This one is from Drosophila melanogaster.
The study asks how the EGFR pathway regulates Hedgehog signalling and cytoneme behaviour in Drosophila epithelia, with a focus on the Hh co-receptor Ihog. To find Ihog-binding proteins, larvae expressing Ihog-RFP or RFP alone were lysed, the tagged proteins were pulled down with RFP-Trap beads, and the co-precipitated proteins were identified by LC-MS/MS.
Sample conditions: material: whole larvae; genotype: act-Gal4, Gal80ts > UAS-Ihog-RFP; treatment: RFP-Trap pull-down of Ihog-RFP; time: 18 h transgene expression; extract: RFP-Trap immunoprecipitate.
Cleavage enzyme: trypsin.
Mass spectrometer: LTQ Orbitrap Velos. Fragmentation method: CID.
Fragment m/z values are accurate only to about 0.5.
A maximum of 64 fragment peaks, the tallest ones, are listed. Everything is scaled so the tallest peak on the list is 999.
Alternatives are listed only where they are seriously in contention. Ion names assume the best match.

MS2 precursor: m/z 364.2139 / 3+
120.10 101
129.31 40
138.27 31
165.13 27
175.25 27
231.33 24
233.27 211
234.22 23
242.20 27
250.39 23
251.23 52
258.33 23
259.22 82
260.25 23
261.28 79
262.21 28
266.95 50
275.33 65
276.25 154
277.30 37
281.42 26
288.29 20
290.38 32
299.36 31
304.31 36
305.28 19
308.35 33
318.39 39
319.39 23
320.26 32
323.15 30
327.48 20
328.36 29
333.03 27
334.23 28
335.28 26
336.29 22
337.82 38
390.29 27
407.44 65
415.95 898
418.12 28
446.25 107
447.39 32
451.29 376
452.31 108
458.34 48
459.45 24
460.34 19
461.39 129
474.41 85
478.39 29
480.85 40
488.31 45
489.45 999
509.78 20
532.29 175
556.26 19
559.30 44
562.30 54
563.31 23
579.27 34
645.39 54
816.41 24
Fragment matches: {"390.29": "y3 +DKK", "461.39": "y4 +A", "532.29": "y5 +A", "645.39": "y6 +L", "415.95": "y8²⁺ +NA", "489.45": "y9²⁺ +F", "261.28": "b2 +LF", "446.25": "b4 +NA", "559.30": "b5 +L", "816.41": "b8 +AAD", "233.27": "a2", "120.10": "Imm-F", "447.39": "b4 iso1"}
Sequences that fit:
* LFNALAADKK (confidence 0.99)
Monoisotopic mass: 1089.6182 Da
Error: +1.5 ppm
Measured neutral mass: 1089.620 Da
Order not shown by the fragments: N3-A4